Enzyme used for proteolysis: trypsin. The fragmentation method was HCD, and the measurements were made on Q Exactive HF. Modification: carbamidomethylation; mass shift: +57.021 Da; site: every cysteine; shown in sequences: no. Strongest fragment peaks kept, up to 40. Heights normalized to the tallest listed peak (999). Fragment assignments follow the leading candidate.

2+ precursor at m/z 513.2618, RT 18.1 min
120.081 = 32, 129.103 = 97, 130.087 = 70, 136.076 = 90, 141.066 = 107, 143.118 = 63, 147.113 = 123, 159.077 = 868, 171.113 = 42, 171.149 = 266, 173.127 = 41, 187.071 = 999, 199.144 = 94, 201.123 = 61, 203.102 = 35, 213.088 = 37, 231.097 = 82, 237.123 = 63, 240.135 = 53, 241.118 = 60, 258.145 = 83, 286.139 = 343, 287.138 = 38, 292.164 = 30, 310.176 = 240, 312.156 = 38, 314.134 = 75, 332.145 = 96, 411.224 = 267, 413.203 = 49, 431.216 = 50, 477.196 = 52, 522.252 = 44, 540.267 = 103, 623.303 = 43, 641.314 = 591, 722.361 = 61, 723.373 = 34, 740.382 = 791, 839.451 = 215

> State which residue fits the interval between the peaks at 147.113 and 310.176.
The observed gap, 163.063, agrees with the residue mass of tyrosine (Y), 163.063.

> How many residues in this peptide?
It has 9 residues.

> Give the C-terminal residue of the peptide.
It is lysine (K).

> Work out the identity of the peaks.
129.10 [y1-H2O+], 130.09 [y1-NH3+], 136.08 [Imm-Y], 143.12 [AV-CO internal], 147.11 [y1+], 159.08 [a2+], 171.11 [AV internal], 171.15 [VV-CO internal], 173.13 [VT-CO internal], 187.07 [b2+], 199.14 [VV internal], 201.12 [VT internal], 203.10 [TE-CO internal], 213.09 [TE-H2O internal], 231.10 [TE internal], 258.15 [a3+], 286.14 [b3+], 292.16 [y2-H2O+], 310.18 [y2+], 312.16 [y5-H2O++], 314.13 [TET-H2O internal], 332.15 [TET internal], 411.22 [y3+], 431.22 [VTET internal], 522.25 [y4-H2O+], 540.27 [y4+], 623.30 [y5-H2O+], 641.31 [y5+], 740.38 [y6+], 839.45 [y7+]

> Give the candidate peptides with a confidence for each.
DAVVTETYK
Confidence: 0.99

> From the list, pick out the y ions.
y1, y2, y3, y4, y5, y6 and y7.

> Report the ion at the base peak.
m/z 187.071 is identified as b2+, representing the first 2 residues (DA), charge 1+.

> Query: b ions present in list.
b2 and b3.

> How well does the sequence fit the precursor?
Error +1.3 ppm vs. calculated m/z 513.2611.